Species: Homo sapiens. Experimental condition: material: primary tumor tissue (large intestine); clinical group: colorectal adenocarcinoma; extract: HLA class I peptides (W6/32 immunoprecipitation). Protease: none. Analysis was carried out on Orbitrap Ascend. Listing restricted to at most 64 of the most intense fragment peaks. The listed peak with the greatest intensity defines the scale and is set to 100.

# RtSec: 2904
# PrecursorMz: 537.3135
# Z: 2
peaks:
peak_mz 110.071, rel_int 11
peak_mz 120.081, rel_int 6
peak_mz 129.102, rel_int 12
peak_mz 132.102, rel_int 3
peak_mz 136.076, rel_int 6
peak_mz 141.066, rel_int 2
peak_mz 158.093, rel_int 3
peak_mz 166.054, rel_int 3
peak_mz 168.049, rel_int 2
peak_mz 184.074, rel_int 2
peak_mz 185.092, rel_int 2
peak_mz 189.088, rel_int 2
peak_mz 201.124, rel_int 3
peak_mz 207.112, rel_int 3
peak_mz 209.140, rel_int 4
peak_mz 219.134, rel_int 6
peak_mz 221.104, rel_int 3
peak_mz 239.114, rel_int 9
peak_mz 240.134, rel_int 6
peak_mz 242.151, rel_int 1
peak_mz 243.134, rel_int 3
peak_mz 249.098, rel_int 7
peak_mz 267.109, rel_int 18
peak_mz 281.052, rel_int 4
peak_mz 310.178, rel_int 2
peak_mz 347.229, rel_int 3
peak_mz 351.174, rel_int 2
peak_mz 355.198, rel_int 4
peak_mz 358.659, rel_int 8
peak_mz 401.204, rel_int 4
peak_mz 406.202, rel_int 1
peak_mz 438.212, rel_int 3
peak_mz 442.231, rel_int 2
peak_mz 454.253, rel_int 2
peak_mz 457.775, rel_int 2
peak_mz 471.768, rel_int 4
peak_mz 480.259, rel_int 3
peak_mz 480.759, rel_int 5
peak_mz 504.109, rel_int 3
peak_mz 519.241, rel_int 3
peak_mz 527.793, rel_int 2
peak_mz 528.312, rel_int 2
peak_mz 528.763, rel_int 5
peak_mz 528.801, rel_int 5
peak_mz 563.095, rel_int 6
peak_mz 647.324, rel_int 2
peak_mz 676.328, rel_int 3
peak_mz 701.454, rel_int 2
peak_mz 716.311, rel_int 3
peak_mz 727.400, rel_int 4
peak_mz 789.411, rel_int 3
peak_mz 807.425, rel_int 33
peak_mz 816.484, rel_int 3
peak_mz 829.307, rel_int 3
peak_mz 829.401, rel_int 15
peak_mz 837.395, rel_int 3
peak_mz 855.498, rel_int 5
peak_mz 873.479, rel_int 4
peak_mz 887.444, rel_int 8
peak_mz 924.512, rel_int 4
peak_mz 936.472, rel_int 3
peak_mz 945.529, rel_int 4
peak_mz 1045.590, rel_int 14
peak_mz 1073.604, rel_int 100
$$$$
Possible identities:
1. KEDLIQKSL, 0.90
PTMs: none | Calculated monoisotopic mass: 1072.6128 Da | Share of listed intensity explained: 14% | Bonds covered: 6 of 8 | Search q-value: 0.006 | Source protein: Ubiquitin carboxyl-terminal hydrolase 33 (USP33, Q8TEY7) | Order not fixed by the main ion series: L4-Q6
Matched peaks: y1 at 132.102, y2 at 219.134, y3 at 347.229, y6 at 701.454, y7 at 816.484, y8 at 945.529, b6 at 727.400, b7 at 855.498, b8++ at 471.768, y2-H2O at 201.124, b2-H2O at 240.134, b6-H2O++ at 355.198, b8-H2O at 924.512, precursor-H2O++ at 528.312, precursor-NH3++ at 528.801